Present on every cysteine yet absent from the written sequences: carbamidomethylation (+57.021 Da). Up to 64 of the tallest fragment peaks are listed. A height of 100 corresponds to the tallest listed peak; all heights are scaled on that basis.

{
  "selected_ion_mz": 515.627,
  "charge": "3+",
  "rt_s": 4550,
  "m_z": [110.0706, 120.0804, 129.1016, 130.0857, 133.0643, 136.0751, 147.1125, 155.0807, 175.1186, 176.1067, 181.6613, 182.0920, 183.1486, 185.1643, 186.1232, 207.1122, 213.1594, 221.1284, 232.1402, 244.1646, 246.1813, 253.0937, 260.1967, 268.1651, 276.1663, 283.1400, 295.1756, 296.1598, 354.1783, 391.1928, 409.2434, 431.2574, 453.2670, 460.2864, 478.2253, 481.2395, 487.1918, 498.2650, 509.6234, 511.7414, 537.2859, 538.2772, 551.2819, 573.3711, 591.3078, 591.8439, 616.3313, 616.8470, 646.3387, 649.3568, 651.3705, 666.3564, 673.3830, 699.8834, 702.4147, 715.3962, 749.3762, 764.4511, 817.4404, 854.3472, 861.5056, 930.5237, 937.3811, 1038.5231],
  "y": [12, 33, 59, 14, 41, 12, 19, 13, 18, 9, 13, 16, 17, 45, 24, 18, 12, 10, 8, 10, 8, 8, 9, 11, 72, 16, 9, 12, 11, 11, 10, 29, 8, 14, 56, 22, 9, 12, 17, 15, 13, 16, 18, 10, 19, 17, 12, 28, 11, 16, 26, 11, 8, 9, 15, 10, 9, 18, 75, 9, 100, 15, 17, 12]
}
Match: QAIADGKPILEYVK (very strong)
Mods: none; Formula: C71H117N17O21; Monoisotopic mass: 1543.8610 Da; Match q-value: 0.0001; Protein's organism: Mycobacterium tuberculosis; Measured neutral mass: 1543.859 Da; Order not shown by the fragments: Q1-A2, A4-K7, L10-E11
Peak labels: y7 (861.5056), y1-H2O (129.1016), y7++ (431.2574), y11++ (616.8470), y5 (651.3705), b5-H2O (481.2395), y1 (147.1125), y6 (764.4511), parent-H2O+++ (509.6234), b2-H2O (182.0920), y1-NH3 (130.0857), Imm-Y (136.0751), b3-NH3 (296.1598), int PILEY (616.3313), b7-H2O (666.3564), y3 (409.2434), int PILEYV (715.3962), b3-H2O (295.1756), b13++ (699.8834), y2 (246.1813), int PILE (453.2670), y12++ (673.3830)
Probable co-eluting peptide: SFDHYFGTLSDTR (3+), giving y1 (175.1186), y2 (276.1663), y3 (391.1928), y4 (478.2253), b4 (487.1918), y5 (591.3078), y7 (749.3762), b7 (854.3472)

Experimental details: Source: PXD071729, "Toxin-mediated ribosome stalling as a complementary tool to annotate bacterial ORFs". The sample is from Mycobacterium tuberculosis H37Rv. The proteins had been digested by trypsin. The experiment used Orbitrap Eclipse as its mass spectrometer.